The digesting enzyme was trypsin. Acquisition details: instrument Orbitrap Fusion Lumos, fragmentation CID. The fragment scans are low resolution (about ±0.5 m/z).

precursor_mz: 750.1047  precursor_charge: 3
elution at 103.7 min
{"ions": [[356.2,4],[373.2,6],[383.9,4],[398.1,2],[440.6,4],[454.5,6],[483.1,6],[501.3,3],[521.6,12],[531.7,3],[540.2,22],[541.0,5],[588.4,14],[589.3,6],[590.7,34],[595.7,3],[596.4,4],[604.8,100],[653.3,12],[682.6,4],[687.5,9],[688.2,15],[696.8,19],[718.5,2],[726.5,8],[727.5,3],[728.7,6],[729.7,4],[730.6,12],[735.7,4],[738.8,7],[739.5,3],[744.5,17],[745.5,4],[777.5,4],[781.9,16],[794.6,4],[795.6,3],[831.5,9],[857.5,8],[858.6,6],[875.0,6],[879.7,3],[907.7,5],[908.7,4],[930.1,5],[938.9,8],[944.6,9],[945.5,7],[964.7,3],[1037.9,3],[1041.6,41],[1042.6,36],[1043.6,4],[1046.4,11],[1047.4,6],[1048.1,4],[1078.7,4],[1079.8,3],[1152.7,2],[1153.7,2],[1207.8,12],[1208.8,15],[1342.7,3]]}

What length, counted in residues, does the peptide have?
19 amino acid residues.

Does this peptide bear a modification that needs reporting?
Yep: a TMT 6/10/11-plex tag on the N-terminus.

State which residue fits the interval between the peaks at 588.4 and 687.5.
The observed gap, 99.1, agrees with the residue mass of valine (V), 99.1.

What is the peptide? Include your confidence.
1) [TMT6plex]-VRPVLIGNEPSLGVSQPTR, 99%

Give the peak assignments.
604.8 b_9++ | 1041.6 y_10 | 540.2 b_8++ | 696.8 b_11++ | 744.5 y_7 | 781.9 b_13++ | 588.4 y_5 | 653.3 b_10++ | 521.6 y_10++ | 1207.8 b_9 | 687.5 y_6 | 944.6 y_9 | 831.5 b_14++ | 938.9 b_16++ | 857.5 y_8 | 726.5 y_7-H2O | 589.3 y_5 13C | 373.2 y_3 | 907.7 b_6 | 794.6 b_5 | 777.5 b_5-NH3 | 745.5 y_7 13C | 908.7 b_6 13C | 1078.7 b_8 | 356.2 y_3-NH3 | 964.7 b_7 | 727.5 y_7-H2O 13C | 795.6 b_5 13C | 501.3 y_4 | 879.7 a_6 | 1152.7 y_11-H2O

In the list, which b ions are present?
b5, b6, b7, b8, b9, b10, b11, b13, b14 and b16.